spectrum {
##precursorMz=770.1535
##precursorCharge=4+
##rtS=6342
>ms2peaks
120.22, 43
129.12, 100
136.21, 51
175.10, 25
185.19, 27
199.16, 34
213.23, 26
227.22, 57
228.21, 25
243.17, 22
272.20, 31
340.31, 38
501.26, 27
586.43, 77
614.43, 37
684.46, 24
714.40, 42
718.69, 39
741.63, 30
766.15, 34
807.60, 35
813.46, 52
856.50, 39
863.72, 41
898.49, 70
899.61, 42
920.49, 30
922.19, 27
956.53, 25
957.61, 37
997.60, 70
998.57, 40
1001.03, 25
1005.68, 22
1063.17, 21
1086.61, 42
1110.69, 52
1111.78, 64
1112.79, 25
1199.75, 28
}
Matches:
1) NSIHEKFPDATEDELLKIVGNLLYYR | confident, 99%
Theoretical neutral mass: 3076.5870 Da
Mass error: -0.7 ppm
Bond coverage: 13 of 25
Protein match: Ras GTPase-activating-like protein IQGAP2 (IQGAP2, Q13576)
Residues: 1082-1107
Organism: Homo sapiens
Precursor neutral mass: 3076.585 Da
Peak identities:
y1 175.10
y3 501.26
y4 614.43
y7 898.49
y8 997.60
y9 1110.69
y17²⁺ 1005.68
y18²⁺ 1063.17
y19²⁺ 1111.78
y19³⁺ 741.63
y23³⁺ 922.19
b7 856.50
b14²⁺ 807.60
b15²⁺ 863.72
b16²⁺ 920.49
b2-NH3 185.19
immonium F 120.22
immonium Y 136.21
y7 iso1 899.61
y8 iso1 998.57

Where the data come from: The sample was sourced from Homo sapiens. GFP-Trap pull-down from transfected HEK cell lysates, on-bead trypsin/LysC digestion, C18 StageTip desalting; nanoLC C18 50 cm, 100 min gradient, Orbitrap Fusion with HCD and ion-trap MS/MS; Sequest HT/Proteome Discoverer search results (.msf). Recorded for this sample: strain: HEK; material: cell lysate; extract: GFP-Trap immunoprecipitation, on-bead trypsin/LysC digest; time: 2 days after transfection. The proteins had been digested by trypsin. Instrument: Orbitrap Fusion (fragmentation by HCD). Low-resolution MS/MS; allow 0.5 m/z on fragment masses.